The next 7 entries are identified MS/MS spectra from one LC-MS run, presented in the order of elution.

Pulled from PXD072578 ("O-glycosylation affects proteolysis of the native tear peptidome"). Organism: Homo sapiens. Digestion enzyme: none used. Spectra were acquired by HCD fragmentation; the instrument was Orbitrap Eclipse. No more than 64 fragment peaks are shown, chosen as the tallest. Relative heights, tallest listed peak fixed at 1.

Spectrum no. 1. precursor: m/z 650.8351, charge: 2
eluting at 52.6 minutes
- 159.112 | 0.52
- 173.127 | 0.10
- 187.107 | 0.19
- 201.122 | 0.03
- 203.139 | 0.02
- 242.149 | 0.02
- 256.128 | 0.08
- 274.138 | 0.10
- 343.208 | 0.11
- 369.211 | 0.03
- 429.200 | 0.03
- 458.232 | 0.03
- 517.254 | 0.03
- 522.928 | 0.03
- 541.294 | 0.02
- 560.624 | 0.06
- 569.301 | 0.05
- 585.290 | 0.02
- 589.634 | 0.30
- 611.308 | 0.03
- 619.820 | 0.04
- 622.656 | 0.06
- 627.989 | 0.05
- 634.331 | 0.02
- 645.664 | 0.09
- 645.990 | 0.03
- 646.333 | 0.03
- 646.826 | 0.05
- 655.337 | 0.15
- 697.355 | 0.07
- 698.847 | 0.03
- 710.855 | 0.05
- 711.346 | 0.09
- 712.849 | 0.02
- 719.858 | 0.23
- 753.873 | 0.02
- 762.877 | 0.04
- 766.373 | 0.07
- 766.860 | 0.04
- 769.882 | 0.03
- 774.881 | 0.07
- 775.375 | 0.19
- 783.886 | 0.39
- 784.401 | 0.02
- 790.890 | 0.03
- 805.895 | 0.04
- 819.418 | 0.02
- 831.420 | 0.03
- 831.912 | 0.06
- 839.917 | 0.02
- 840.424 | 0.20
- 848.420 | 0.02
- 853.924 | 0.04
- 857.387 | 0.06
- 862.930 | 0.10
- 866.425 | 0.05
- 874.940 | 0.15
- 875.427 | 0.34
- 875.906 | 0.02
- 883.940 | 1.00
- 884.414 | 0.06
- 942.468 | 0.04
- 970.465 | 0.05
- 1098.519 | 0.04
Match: RDSPIQC(+57.02)IQAI (prob. 90%)
Elemental formula: C54H93N17O18S
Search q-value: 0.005
Organism: Homo sapiens
Annotated peaks:
- 159.112 | 0.52 <?>
- 173.127 | 0.10 <?>
- 187.107 | 0.19 <?>
- 201.122 | 0.03 <?>
- 203.139 | 0.02 <y2>
- 242.149 | 0.02 <?>
- 256.128 | 0.08 <?>
- 274.138 | 0.10 <?>
- 343.208 | 0.11 <?>
- 369.211 | 0.03 <?>
- 429.200 | 0.03 <b7²⁺>
- 458.232 | 0.03 <?>
- 517.254 | 0.03 <?>
- 522.928 | 0.03 <?>
- 541.294 | 0.02 <?>
- 560.624 | 0.06 <?>
- 569.301 | 0.05 <b5>
- 585.290 | 0.02 <b10²⁺>
- 589.634 | 0.30 <?>
- 611.308 | 0.03 <?>
- 619.820 | 0.04 <?>
- 622.656 | 0.06 <?>
- 627.989 | 0.05 <?>
- 634.331 | 0.02 <?>
- 645.664 | 0.09 <?>
- 645.990 | 0.03 <?>
- 646.333 | 0.03 <?>
- 646.826 | 0.05 <?>
- 655.337 | 0.15 <?>
- 697.355 | 0.07 <b6>
- 698.847 | 0.03 <?>
- 710.855 | 0.05 <?>
- 711.346 | 0.09 <?>
- 712.849 | 0.02 <?>
- 719.858 | 0.23 <?>
- 753.873 | 0.02 <?>
- 762.877 | 0.04 <?>
- 766.373 | 0.07 <?>
- 766.860 | 0.04 <?>
- 769.882 | 0.03 <?>
- 774.881 | 0.07 <?>
- 775.375 | 0.19 <?>
- 783.886 | 0.39 <?>
- 784.401 | 0.02 <?>
- 790.890 | 0.03 <?>
- 805.895 | 0.04 <?>
- 819.418 | 0.02 <?>
- 831.420 | 0.03 <?>
- 831.912 | 0.06 <?>
- 839.917 | 0.02 <?>
- 840.424 | 0.20 <?>
- 848.420 | 0.02 <?>
- 853.924 | 0.04 <?>
- 857.387 | 0.06 <b7>
- 862.930 | 0.10 <?>
- 866.425 | 0.05 <?>
- 874.940 | 0.15 <?>
- 875.427 | 0.34 <?>
- 875.906 | 0.02 <?>
- 883.940 | 1.00 <?>
- 884.414 | 0.06 <?>
- 942.468 | 0.04 <?>
- 970.465 | 0.05 <b8>
- 1098.519 | 0.04 <b9>

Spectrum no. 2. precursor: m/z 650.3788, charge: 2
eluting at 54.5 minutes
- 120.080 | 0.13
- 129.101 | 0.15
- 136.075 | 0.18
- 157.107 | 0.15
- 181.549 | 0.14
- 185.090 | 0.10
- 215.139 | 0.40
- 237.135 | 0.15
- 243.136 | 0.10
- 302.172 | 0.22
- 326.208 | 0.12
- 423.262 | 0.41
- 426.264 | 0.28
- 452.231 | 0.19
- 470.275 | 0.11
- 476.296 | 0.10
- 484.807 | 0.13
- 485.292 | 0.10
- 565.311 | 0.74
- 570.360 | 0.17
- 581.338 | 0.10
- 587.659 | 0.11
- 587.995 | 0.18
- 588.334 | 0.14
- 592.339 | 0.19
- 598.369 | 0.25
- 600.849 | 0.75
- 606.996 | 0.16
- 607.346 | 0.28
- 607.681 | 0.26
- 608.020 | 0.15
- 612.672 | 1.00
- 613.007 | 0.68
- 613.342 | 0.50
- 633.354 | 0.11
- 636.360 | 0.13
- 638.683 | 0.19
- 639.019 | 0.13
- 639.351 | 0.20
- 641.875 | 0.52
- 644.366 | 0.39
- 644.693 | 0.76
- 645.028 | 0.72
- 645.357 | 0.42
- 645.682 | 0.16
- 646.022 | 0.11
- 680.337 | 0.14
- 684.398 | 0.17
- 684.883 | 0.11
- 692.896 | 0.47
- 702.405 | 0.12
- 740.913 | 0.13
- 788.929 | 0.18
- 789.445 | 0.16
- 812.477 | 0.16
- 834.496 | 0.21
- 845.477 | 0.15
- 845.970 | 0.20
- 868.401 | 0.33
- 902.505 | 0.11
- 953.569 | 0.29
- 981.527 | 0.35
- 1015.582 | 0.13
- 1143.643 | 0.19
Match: RQLSLPRFPSV (prob. 90%)
Elemental formula: C59H98N18O15
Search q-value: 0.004
Organism: Homo sapiens
Annotated peaks:
- 120.080 | 0.13 <Imm-F>
- 129.101 | 0.15 <?>
- 136.075 | 0.18 <?>
- 157.107 | 0.15 <?>
- 181.549 | 0.14 <?>
- 185.090 | 0.10 <?>
- 215.139 | 0.40 <?>
- 237.135 | 0.15 <?>
- 243.136 | 0.10 <?>
- 302.172 | 0.22 <y3>
- 326.208 | 0.12 <?>
- 423.262 | 0.41 <?>
- 426.264 | 0.28 <b7²⁺>
- 452.231 | 0.19 <?>
- 470.275 | 0.11 <?>
- 476.296 | 0.10 <?>
- 484.807 | 0.13 <?>
- 485.292 | 0.10 <b4>
- 565.311 | 0.74 <?>
- 570.360 | 0.17 <?>
- 581.338 | 0.10 <b5-NH3>
- 587.659 | 0.11 <?>
- 587.995 | 0.18 <?>
- 588.334 | 0.14 <?>
- 592.339 | 0.19 <?>
- 598.369 | 0.25 <b5>
- 600.849 | 0.75 <?>
- 606.996 | 0.16 <?>
- 607.346 | 0.28 <?>
- 607.681 | 0.26 <?>
- 608.020 | 0.15 <?>
- 612.672 | 1.00 <?>
- 613.007 | 0.68 <?>
- 613.342 | 0.50 <?>
- 633.354 | 0.11 <?>
- 636.360 | 0.13 <?>
- 638.683 | 0.19 <?>
- 639.019 | 0.13 <?>
- 639.351 | 0.20 <?>
- 641.875 | 0.52 <prec-NH3²⁺>
- 644.366 | 0.39 <?>
- 644.693 | 0.76 <?>
- 645.028 | 0.72 <?>
- 645.357 | 0.42 <?>
- 645.682 | 0.16 <?>
- 646.022 | 0.11 <?>
- 680.337 | 0.14 <?>
- 684.398 | 0.17 <?>
- 684.883 | 0.11 <?>
- 692.896 | 0.47 <?>
- 702.405 | 0.12 <y6>
- 740.913 | 0.13 <?>
- 788.929 | 0.18 <?>
- 789.445 | 0.16 <?>
- 812.477 | 0.16 <?>
- 834.496 | 0.21 <b7-NH3>
- 845.477 | 0.15 <?>
- 845.970 | 0.20 <?>
- 868.401 | 0.33 <?>
- 902.505 | 0.11 <y8>
- 953.569 | 0.29 <?>
- 981.527 | 0.35 <?>
- 1015.582 | 0.13 <y9>
- 1143.643 | 0.19 <y10>
Probable second peptide in the scan: ELARTLKRLGMDGYRGI, 3+, precursor 650.36. Ions: 243.136 (b2) | 470.275 (b4) | 565.311 (y5) | 680.337 (y6) | 868.401 (y8)

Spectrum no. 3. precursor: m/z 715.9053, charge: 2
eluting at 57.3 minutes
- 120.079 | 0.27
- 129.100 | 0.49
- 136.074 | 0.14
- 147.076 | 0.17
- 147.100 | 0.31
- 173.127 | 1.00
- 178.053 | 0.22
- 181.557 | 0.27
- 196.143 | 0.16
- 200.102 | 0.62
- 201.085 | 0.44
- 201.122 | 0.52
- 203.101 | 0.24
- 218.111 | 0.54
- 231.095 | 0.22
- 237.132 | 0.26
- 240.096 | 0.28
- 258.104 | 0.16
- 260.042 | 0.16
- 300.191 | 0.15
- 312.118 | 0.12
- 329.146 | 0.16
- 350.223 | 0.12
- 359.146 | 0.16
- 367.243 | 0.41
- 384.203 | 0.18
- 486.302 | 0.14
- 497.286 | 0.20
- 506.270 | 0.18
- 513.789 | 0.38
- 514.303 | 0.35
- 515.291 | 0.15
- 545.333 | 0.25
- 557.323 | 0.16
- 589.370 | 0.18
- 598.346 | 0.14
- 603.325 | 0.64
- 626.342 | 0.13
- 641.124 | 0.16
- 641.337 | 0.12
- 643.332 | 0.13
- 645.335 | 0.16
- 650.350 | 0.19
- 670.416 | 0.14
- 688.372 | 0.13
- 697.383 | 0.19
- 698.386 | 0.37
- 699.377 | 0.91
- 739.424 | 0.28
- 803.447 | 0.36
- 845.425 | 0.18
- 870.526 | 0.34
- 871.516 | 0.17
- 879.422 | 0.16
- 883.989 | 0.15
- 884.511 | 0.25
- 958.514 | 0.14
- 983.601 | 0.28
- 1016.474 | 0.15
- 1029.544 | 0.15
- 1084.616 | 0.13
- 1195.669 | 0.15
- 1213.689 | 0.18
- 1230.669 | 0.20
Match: SIVEKSILLTEQA (prob. 99%)
Elemental formula: C63H111N15O22
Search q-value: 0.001
Organism: Homo sapiens
Annotated peaks:
- 120.079 | 0.27 <?>
- 129.100 | 0.49 <?>
- 136.074 | 0.14 <?>
- 147.076 | 0.17 <?>
- 147.100 | 0.31 <?>
- 173.127 | 1.00 <a2>
- 178.053 | 0.22 <?>
- 181.557 | 0.27 <?>
- 196.143 | 0.16 <?>
- 200.102 | 0.62 <y2-H2O>
- 201.085 | 0.44 <y2-NH3>
- 201.122 | 0.52 <b2>
- 203.101 | 0.24 <?>
- 218.111 | 0.54 <y2>
- 231.095 | 0.22 <?>
- 237.132 | 0.26 <?>
- 240.096 | 0.28 <?>
- 258.104 | 0.16 <?>
- 260.042 | 0.16 <?>
- 300.191 | 0.15 <b3>
- 312.118 | 0.12 <?>
- 329.146 | 0.16 <y3-H2O>
- 350.223 | 0.12 <?>
- 359.146 | 0.16 <?>
- 367.243 | 0.41 <?>
- 384.203 | 0.18 <?>
- 486.302 | 0.14 <?>
- 497.286 | 0.20 <?>
- 506.270 | 0.18 <?>
- 513.789 | 0.38 <?>
- 514.303 | 0.35 <?>
- 515.291 | 0.15 <?>
- 545.333 | 0.25 <?>
- 557.323 | 0.16 <b5>
- 589.370 | 0.18 <?>
- 598.346 | 0.14 <b11-H2O²⁺>
- 603.325 | 0.64 <?>
- 626.342 | 0.13 <b6-H2O>
- 641.124 | 0.16 <?>
- 641.337 | 0.12 <?>
- 643.332 | 0.13 <?>
- 645.335 | 0.16 <?>
- 650.350 | 0.19 <?>
- 670.416 | 0.14 <?>
- 688.372 | 0.13 <?>
- 697.383 | 0.19 <?>
- 698.386 | 0.37 <?>
- 699.377 | 0.91 <?>
- 739.424 | 0.28 <b7-H2O>
- 803.447 | 0.36 <?>
- 845.425 | 0.18 <?>
- 870.526 | 0.34 <b8>
- 871.516 | 0.17 <?>
- 879.422 | 0.16 <?>
- 883.989 | 0.15 <?>
- 884.511 | 0.25 <?>
- 958.514 | 0.14 <?>
- 983.601 | 0.28 <b9>
- 1016.474 | 0.15 <?>
- 1029.544 | 0.15 <?>
- 1084.616 | 0.13 <?>
- 1195.669 | 0.15 <b11-H2O>
- 1213.689 | 0.18 <b11>
- 1230.669 | 0.20 <y11>

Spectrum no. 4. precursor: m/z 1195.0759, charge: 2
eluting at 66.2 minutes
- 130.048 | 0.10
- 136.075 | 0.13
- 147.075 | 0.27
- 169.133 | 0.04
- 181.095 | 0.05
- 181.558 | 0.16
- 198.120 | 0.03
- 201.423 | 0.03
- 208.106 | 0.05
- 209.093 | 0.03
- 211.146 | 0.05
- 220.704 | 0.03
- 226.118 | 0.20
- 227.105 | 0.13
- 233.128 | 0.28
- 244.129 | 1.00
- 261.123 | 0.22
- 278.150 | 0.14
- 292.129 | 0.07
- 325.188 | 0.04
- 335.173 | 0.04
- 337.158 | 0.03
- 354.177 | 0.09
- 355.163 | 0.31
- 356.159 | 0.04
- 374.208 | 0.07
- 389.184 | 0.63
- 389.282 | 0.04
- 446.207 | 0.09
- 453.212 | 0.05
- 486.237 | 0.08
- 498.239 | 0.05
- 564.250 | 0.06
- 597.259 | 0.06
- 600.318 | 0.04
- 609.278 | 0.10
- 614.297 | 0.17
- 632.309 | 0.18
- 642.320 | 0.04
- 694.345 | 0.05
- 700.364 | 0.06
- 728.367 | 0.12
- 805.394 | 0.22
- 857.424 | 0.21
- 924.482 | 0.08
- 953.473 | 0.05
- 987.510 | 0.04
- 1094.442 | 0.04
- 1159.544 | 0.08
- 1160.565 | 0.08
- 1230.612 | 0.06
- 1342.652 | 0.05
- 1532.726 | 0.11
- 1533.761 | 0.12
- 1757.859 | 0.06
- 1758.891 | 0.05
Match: YGPYQPVPEQPLYPQPYQPQ (prob. 90%)
Elemental formula: C114H157N25O32
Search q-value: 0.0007
Organism: Homo sapiens
Annotated peaks:
- 130.048 | 0.10 <y1-NH3>
- 136.075 | 0.13 <Imm-Y>
- 147.075 | 0.27 <y1>
- 169.133 | 0.04 <?>
- 181.095 | 0.05 <?>
- 181.558 | 0.16 <?>
- 198.120 | 0.03 <?>
- 201.423 | 0.03 <?>
- 208.106 | 0.05 <?>
- 209.093 | 0.03 <?>
- 211.146 | 0.05 <int. PL>
- 220.704 | 0.03 <?>
- 226.118 | 0.20 <y2-H2O>
- 227.105 | 0.13 <y2-NH3>
- 233.128 | 0.28 <int. PY-CO>
- 244.129 | 1.00 <y2>
- 261.123 | 0.22 <int. PY>
- 278.150 | 0.14 <?>
- 292.129 | 0.07 <int. YQ>
- 325.188 | 0.04 <int. QPV>
- 335.173 | 0.04 <?>
- 337.158 | 0.03 <?>
- 354.177 | 0.09 <y3-H2O>
- 355.163 | 0.31 <y3-NH3>
- 356.159 | 0.04 <?>
- 374.208 | 0.07 <int. PLY>
- 389.184 | 0.63 <int. PYQ>
- 389.282 | 0.04 <?>
- 446.207 | 0.09 <int. GPYQ>
- 453.212 | 0.05 <?>
- 486.237 | 0.08 <int. PYQP>
- 498.239 | 0.05 <?>
- 564.250 | 0.06 <?>
- 597.259 | 0.06 <?>
- 600.318 | 0.04 <?>
- 609.278 | 0.10 <b5>
- 614.297 | 0.17 <int. PQPYQ>
- 632.309 | 0.18 <y5>
- 642.320 | 0.04 <?>
- 694.345 | 0.05 <?>
- 700.364 | 0.06 <?>
- 728.367 | 0.12 <int. PEQPLY>
- 805.394 | 0.22 <b7>
- 857.424 | 0.21 <y7>
- 924.482 | 0.08 <?>
- 953.473 | 0.05 <?>
- 987.510 | 0.04 <?>
- 1094.442 | 0.04 <?>
- 1159.544 | 0.08 <b10>
- 1160.565 | 0.08 <?>
- 1230.612 | 0.06 <y10>
- 1342.652 | 0.05 <?>
- 1532.726 | 0.11 <b13>
- 1533.761 | 0.12 <?>
- 1757.859 | 0.06 <b15>
- 1758.891 | 0.05 <?>

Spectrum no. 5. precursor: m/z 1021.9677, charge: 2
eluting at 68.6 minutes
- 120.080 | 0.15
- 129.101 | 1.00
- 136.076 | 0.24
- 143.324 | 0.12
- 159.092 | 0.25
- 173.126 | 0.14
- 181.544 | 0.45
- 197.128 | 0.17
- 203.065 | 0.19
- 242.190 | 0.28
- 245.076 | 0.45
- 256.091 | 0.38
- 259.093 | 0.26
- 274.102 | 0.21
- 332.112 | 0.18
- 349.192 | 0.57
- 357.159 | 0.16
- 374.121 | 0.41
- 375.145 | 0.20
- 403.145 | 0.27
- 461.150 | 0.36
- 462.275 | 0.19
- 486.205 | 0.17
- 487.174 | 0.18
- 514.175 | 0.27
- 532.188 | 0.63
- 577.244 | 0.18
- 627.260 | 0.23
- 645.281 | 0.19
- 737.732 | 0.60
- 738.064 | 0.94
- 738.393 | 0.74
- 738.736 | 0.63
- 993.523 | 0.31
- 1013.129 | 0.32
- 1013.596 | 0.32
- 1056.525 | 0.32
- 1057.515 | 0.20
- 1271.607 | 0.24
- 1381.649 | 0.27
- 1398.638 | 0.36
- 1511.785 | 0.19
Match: ASDEEIQDVSGTWYLKAM (prob. 90%)
Elemental formula: C89H135N21O32S
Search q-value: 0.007
Annotated peaks:
- 120.080 | 0.15 <?>
- 129.101 | 1.00 <?>
- 136.076 | 0.24 <Imm-Y>
- 143.324 | 0.12 <?>
- 159.092 | 0.25 <Imm-W>
- 173.126 | 0.14 <?>
- 181.544 | 0.45 <?>
- 197.128 | 0.17 <?>
- 203.065 | 0.19 <?>
- 242.190 | 0.28 <?>
- 245.076 | 0.45 <?>
- 256.091 | 0.38 <b3-H2O>
- 259.093 | 0.26 <?>
- 274.102 | 0.21 <b3>
- 332.112 | 0.18 <int. SDE>
- 349.192 | 0.57 <y3>
- 357.159 | 0.16 <?>
- 374.121 | 0.41 <int. DEE>
- 375.145 | 0.20 <?>
- 403.145 | 0.27 <b4>
- 461.150 | 0.36 <int. SDEE>
- 462.275 | 0.19 <y4>
- 486.205 | 0.17 <?>
- 487.174 | 0.18 <?>
- 514.175 | 0.27 <b5-H2O>
- 532.188 | 0.63 <b5>
- 577.244 | 0.18 <?>
- 627.260 | 0.23 <b6-H2O>
- 645.281 | 0.19 <b6>
- 737.732 | 0.60 <?>
- 738.064 | 0.94 <?>
- 738.393 | 0.74 <?>
- 738.736 | 0.63 <?>
- 993.523 | 0.31 <?>
- 1013.129 | 0.32 <?>
- 1013.596 | 0.32 <?>
- 1056.525 | 0.32 <y9>
- 1057.515 | 0.20 <?>
- 1271.607 | 0.24 <?>
- 1381.649 | 0.27 <y12-NH3>
- 1398.638 | 0.36 <?>
- 1511.785 | 0.19 <y13>

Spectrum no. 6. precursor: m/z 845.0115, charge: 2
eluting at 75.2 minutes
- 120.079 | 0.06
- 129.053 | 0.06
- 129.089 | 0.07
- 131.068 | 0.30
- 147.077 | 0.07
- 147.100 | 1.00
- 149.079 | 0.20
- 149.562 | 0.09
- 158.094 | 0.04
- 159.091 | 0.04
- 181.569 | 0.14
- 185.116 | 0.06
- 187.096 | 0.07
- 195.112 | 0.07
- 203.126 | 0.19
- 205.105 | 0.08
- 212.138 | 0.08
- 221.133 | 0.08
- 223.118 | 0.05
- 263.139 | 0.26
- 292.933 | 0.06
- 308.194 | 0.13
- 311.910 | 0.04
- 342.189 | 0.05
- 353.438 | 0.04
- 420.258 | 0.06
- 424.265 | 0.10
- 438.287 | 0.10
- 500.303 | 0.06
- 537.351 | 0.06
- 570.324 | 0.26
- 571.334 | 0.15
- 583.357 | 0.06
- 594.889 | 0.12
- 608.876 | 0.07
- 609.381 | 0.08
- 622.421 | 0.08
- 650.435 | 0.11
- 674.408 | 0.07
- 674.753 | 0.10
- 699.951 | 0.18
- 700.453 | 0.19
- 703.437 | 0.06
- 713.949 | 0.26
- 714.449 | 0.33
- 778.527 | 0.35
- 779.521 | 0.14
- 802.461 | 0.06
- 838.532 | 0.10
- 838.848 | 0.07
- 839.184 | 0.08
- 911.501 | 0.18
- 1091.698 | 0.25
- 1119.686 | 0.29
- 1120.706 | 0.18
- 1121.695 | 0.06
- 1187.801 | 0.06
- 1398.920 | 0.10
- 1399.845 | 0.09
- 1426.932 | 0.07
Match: GPIRILKPPFPPIPF (prob. 99%)
Elemental formula: C86H133N19O16
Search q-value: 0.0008
Organism: Homo sapiens
Annotated peaks:
- 120.079 | 0.06 <Imm-F>
- 129.053 | 0.06 <?>
- 129.089 | 0.07 <?>
- 131.068 | 0.30 <?>
- 147.077 | 0.07 <?>
- 147.100 | 1.00 <?>
- 149.079 | 0.20 <?>
- 149.562 | 0.09 <?>
- 158.094 | 0.04 <?>
- 159.091 | 0.04 <?>
- 181.569 | 0.14 <?>
- 185.116 | 0.06 <?>
- 187.096 | 0.07 <?>
- 195.112 | 0.07 <?>
- 203.126 | 0.19 <?>
- 205.105 | 0.08 <?>
- 212.138 | 0.08 <?>
- 221.133 | 0.08 <?>
- 223.118 | 0.05 <?>
- 263.139 | 0.26 <y2>
- 292.933 | 0.06 <?>
- 308.194 | 0.13 <int. PPI>
- 311.910 | 0.04 <?>
- 342.189 | 0.05 <?>
- 353.438 | 0.04 <?>
- 420.258 | 0.06 <?>
- 424.265 | 0.10 <b4>
- 438.287 | 0.10 <b8²⁺>
- 500.303 | 0.06 <?>
- 537.351 | 0.06 <b5>
- 570.324 | 0.26 <y5>
- 571.334 | 0.15 <?>
- 583.357 | 0.06 <?>
- 594.889 | 0.12 <?>
- 608.876 | 0.07 <b11²⁺>
- 609.381 | 0.08 <b11²⁺ M+1>
- 622.421 | 0.08 <?>
- 650.435 | 0.11 <b6>
- 674.408 | 0.07 <?>
- 674.753 | 0.10 <?>
- 699.951 | 0.18 <?>
- 700.453 | 0.19 <?>
- 703.437 | 0.06 <?>
- 713.949 | 0.26 <b13²⁺>
- 714.449 | 0.33 <b13²⁺ M+1>
- 778.527 | 0.35 <b7>
- 779.521 | 0.14 <?>
- 802.461 | 0.06 <?>
- 838.532 | 0.10 <?>
- 838.848 | 0.07 <?>
- 839.184 | 0.08 <?>
- 911.501 | 0.18 <y8>
- 1091.698 | 0.25 <?>
- 1119.686 | 0.29 <b10>
- 1120.706 | 0.18 <?>
- 1121.695 | 0.06 <?>
- 1187.801 | 0.06 <?>
- 1398.920 | 0.10 <?>
- 1399.845 | 0.09 <?>
- 1426.932 | 0.07 <?>

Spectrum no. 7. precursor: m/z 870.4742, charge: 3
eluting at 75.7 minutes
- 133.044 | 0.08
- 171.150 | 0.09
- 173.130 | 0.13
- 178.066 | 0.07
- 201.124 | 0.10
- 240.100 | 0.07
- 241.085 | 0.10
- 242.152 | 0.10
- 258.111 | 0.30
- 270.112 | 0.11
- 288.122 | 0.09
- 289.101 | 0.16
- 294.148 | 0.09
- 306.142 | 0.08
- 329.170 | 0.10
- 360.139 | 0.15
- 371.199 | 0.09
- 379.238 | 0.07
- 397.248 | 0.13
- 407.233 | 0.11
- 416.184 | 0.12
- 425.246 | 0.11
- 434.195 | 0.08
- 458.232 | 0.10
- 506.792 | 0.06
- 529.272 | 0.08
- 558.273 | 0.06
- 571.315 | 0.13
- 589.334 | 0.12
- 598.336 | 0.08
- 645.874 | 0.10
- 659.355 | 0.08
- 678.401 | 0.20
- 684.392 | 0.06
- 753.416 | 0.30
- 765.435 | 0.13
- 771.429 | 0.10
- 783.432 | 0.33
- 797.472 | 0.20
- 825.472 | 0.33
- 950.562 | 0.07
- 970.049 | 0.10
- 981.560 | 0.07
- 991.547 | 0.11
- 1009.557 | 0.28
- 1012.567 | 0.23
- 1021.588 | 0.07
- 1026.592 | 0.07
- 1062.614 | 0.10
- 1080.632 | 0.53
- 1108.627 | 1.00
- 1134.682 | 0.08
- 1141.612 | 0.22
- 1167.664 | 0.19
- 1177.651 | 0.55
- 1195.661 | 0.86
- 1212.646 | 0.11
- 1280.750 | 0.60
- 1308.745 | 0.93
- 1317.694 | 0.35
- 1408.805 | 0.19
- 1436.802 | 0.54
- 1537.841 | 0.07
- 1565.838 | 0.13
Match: VVC(+57.02)QALGSEITGFLLAGKPVFKFQ (prob. 90%)
Elemental formula: C122H193N29O32S
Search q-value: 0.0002
Organism: Homo sapiens
Annotated peaks:
- 133.044 | 0.08 <Imm-C(cam)>
- 171.150 | 0.09 <a2>
- 173.130 | 0.13 <?>
- 178.066 | 0.07 <?>
- 201.124 | 0.10 <?>
- 240.100 | 0.07 <?>
- 241.085 | 0.10 <?>
- 242.152 | 0.10 <?>
- 258.111 | 0.30 <?>
- 270.112 | 0.11 <?>
- 288.122 | 0.09 <?>
- 289.101 | 0.16 <?>
- 294.148 | 0.09 <y2>
- 306.142 | 0.08 <?>
- 329.170 | 0.10 <?>
- 360.139 | 0.15 <?>
- 371.199 | 0.09 <?>
- 379.238 | 0.07 <?>
- 397.248 | 0.13 <?>
- 407.233 | 0.11 <?>
- 416.184 | 0.12 <?>
- 425.246 | 0.11 <?>
- 434.195 | 0.08 <?>
- 458.232 | 0.10 <?>
- 506.792 | 0.06 <?>
- 529.272 | 0.08 <?>
- 558.273 | 0.06 <b5>
- 571.315 | 0.13 <?>
- 589.334 | 0.12 <?>
- 598.336 | 0.08 <?>
- 645.874 | 0.10 <?>
- 659.355 | 0.08 <?>
- 678.401 | 0.20 <?>
- 684.392 | 0.06 <?>
- 753.416 | 0.30 <?>
- 765.435 | 0.13 <y6>
- 771.429 | 0.10 <?>
- 783.432 | 0.33 <?>
- 797.472 | 0.20 <?>
- 825.472 | 0.33 <?>
- 950.562 | 0.07 <y8>
- 970.049 | 0.10 <y18²⁺>
- 981.560 | 0.07 <?>
- 991.547 | 0.11 <?>
- 1009.557 | 0.28 <?>
- 1012.567 | 0.23 <b20-NH3²⁺>
- 1021.588 | 0.07 <y9>
- 1026.592 | 0.07 <y19²⁺>
- 1062.614 | 0.10 <?>
- 1080.632 | 0.53 <?>
- 1108.627 | 1.00 <?>
- 1134.682 | 0.08 <y10>
- 1141.612 | 0.22 <?>
- 1167.664 | 0.19 <?>
- 1177.651 | 0.55 <?>
- 1195.661 | 0.86 <?>
- 1212.646 | 0.11 <?>
- 1280.750 | 0.60 <?>
- 1308.745 | 0.93 <?>
- 1317.694 | 0.35 <?>
- 1408.805 | 0.19 <?>
- 1436.802 | 0.54 <?>
- 1537.841 | 0.07 <?>
- 1565.838 | 0.13 <?>